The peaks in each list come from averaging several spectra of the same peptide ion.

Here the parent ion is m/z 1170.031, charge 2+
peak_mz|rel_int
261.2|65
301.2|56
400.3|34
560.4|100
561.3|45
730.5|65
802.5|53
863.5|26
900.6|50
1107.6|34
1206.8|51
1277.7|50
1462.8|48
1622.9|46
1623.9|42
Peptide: DQGQC[+57.0215]GAC[+57.0215]WAFSAVAAVEGINK (prob. 90%)
Modifications: carbamidomethylation on C5 and carbamidomethylation on C8; Elemental formula: C99H151N29O33S2; Monoisotopic mass: 2338.0471 Da; Backbone bonds with an ion: 7 of 21; Stretches of unproven order: D1-G3, Q4-A7, W9-A13, V14-A15, A16-V17, E18-I20, N21-K22
Peak identities:
- y2, 261.2
- b3, 301.2
- y5, 560.4
- y5 iso1, 561.3
- y7, 730.5
- y9, 900.6
- y14, 1462.8
- y15, 1622.9
- y15 iso1, 1623.9

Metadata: This one is from Zea mays. Note that fragmentation was by HCD. Fragments were measured at unit resolution, so match them within 0.5 m/z.